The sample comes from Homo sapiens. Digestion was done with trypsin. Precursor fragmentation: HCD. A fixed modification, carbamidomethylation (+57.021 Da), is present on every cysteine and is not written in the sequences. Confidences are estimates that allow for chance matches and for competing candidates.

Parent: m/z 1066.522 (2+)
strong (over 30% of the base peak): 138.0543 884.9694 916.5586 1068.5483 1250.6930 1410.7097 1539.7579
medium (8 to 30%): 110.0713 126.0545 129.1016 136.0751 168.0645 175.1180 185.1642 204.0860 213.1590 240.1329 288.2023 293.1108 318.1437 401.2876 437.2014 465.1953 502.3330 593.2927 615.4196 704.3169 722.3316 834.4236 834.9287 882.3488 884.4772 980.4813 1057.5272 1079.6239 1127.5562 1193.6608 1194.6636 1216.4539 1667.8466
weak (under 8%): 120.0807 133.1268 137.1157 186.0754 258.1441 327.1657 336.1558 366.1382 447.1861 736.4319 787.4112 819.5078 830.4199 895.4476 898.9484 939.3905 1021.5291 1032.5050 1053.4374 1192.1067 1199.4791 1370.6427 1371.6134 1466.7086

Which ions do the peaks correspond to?
* 916.56 = y8+
* 1410.71 = y12+
* 1539.76 = y13+
* 1250.69 = y11+
* 136.08 = immonium Y
* 1079.62 = y9+
* 722.33 = b6+
* 318.14 = b3-H2O+
* 175.12 = y1+
* 834.93 = y14++ isotope
* 240.13 = int. EK-H2O
* 1057.53 = prec-H2O++
* 834.42 = y14++
* 502.33 = y4+
* 465.20 = b4+
* 293.11 = int. YE
* 882.35 = b7+
* 704.32 = b6-H2O+
* 288.20 = y2+
* 1194.66 = y10+ isotope
* 1667.85 = y14+
* 980.48 = y16++
* 1193.66 = y10+
* 615.42 = y5+
* 593.29 = b5+
* 437.20 = a4+
* 401.29 = y3+
* 1053.44 = b9+
* 120.08 = immonium F
* 336.16 = b3+
* 258.14 = int. EK
* 898.95 = y15++
* 939.39 = b8+
* 1199.48 = b10-NH3+
* 819.51 = y7+
* 447.19 = b4-H2O+

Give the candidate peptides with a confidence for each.
ATYEKECGNYPGFLTILR
Confidence: confident

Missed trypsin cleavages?
n = 1; after K5.

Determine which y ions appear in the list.
y1, y2, y3, y4, y5, y7, y8, y9, y10, y11, y12, y13, y14, y15 and y16.

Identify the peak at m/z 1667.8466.
m/z 1667.8466 is identified as y14+, representing the last 14 residues (KECGNYPGFLTILR), charge 1+.

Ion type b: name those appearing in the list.
b3, b4, b5, b6, b7, b8 and b9.